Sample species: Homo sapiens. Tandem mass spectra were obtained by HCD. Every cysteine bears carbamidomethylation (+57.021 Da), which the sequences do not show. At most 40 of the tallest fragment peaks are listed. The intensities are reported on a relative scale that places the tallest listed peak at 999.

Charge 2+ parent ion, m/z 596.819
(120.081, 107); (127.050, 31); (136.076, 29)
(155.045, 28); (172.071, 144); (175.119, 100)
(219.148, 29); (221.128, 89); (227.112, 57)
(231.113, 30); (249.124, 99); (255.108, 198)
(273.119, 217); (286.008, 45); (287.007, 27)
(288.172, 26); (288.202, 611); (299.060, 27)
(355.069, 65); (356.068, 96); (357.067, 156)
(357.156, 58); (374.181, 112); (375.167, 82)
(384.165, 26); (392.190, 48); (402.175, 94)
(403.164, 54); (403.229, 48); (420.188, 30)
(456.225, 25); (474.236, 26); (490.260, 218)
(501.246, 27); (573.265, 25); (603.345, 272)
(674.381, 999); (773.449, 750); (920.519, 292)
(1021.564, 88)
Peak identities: {"120.081": "F immonium", "155.045": "b2-NH3", "172.071": "b2", "175.119": "y1", "221.128": "internal-TF-CO", "231.113": "internal-TF-H2O", "249.124": "internal-TF", "255.108": "b3-H2O", "273.119": "b3", "288.202": "y2", "392.190": "a4", "402.175": "b4-H2O", "403.164": "b4-NH3", "403.229": "y3", "420.188": "b4", "490.260": "y4", "501.246": "b5-H2O", "573.265": "b6-NH3", "603.345": "y5", "674.381": "y6", "773.449": "y7", "920.519": "y8", "1021.564": "y9"}
Match: GNTFVALSDLR - 99%
Calculated monoisotopic mass: 1191.6248 Da | Explained intensity: 83% | Organism: Homo sapiens | Residues whose order the peaks leave open: G1-N2